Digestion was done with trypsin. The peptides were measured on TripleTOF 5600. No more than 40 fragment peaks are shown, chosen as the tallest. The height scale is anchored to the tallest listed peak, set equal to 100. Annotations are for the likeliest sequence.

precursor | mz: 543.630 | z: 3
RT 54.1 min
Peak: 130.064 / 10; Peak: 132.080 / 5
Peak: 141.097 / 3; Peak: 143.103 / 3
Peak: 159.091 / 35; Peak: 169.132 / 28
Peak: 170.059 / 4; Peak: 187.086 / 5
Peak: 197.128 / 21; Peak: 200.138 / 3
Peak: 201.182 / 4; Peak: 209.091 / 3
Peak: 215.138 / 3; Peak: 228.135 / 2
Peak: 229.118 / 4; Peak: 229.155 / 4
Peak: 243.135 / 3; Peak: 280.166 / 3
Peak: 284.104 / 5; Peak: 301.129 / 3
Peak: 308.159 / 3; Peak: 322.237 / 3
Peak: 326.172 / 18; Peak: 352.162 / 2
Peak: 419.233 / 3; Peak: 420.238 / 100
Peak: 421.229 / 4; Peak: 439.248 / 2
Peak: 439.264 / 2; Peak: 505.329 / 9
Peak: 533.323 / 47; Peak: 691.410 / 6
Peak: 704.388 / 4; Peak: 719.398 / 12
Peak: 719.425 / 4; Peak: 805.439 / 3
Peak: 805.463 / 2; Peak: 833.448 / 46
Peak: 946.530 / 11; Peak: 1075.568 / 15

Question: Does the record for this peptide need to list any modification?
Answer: Yes. What should be reported: an iTRAQ 8-plex tag on the N-terminus.

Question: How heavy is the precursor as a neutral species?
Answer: The value is 1627.868 Da, the product of (m/z − 1.00728) and 3.

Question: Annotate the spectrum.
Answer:
229.155 → y2
420.238 → b1
533.323 → b2
719.398 → b3
833.448 → b4
946.530 → b5
1075.568 → b6
439.248 → y4-H2O
505.329 → a2
691.410 → a3
169.132 → internal-PV-CO
197.128 → internal-PV
200.138 → internal-NI-CO
215.138 → internal-IE-CO
228.135 → internal-NI
229.118 → internal-VE
243.135 → internal-IE
301.129 → internal-WN
308.159 → internal-EPV-H2O
326.172 → internal-EPV
159.091 → imm. W

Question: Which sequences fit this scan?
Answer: {"(itraq8)-DIWNIEPVELP": "99%"}

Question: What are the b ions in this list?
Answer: b1, b2, b3, b4, b5 and b6.